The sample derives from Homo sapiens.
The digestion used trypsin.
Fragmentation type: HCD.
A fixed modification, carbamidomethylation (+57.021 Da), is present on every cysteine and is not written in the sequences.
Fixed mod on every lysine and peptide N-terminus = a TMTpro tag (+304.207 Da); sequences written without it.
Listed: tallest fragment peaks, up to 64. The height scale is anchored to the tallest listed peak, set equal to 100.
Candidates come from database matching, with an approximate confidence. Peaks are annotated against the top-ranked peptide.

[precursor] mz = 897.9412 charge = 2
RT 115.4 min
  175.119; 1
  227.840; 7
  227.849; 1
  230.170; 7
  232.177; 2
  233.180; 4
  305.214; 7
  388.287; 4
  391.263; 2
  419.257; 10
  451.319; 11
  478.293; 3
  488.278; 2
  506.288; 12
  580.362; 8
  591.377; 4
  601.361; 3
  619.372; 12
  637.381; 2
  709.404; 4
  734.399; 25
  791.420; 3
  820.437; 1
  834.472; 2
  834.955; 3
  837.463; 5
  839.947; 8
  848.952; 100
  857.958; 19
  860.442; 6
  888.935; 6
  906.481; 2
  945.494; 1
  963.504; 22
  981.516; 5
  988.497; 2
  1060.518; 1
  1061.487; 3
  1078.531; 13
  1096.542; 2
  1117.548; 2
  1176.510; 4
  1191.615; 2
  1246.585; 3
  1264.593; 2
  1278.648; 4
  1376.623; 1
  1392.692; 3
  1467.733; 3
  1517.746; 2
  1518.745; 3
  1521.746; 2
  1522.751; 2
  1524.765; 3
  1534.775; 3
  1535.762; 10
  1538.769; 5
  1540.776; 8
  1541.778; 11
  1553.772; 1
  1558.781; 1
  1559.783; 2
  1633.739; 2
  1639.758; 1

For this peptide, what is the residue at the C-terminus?
Residue: lysine (K).

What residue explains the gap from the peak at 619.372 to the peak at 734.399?
Observed 115.027, residue mass 115.027, matched to aspartate (D).

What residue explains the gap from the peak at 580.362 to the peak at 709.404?
The observed gap, 129.042, agrees with the residue mass of glutamate (E), 129.043.

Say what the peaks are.
mz,ion
451.319,y1 +K
580.362,y2 +E
709.404,y3 +E
837.463,y4 +Q
1061.487,y6 +GS(ph)
1176.510,y7 +D
1376.623,y9 +SL
419.257,b1 +N
506.288,b2 +S
619.372,b3 +L
734.399,b4 +D
791.420,b5 +G
820.437,y4-NH3
906.481,y5-H3PO4
963.504,y6-H3PO4
1078.531,y7-H3PO4
1191.615,y8-H3PO4
1278.648,y9-H3PO4
488.278,b2-H2O
601.361,b3-H2O
860.442,b6-H3PO4
988.497,b7-H3PO4
1117.548,b8-H3PO4
1246.585,b9-H3PO4
391.263,a1
478.293,a2
591.377,a3
848.952,p-H3PO4 2+
888.935,p-H2O 2+
305.214,cleaved tag

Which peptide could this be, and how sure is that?
NSLDGS(ph)QEEK (0.99)

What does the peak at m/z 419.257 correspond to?
The ion b1 accounts for m/z 419.257: the first residue (N), charge 1+.

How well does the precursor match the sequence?
Error in ppm: -0.8 (calculated m/z 897.9420).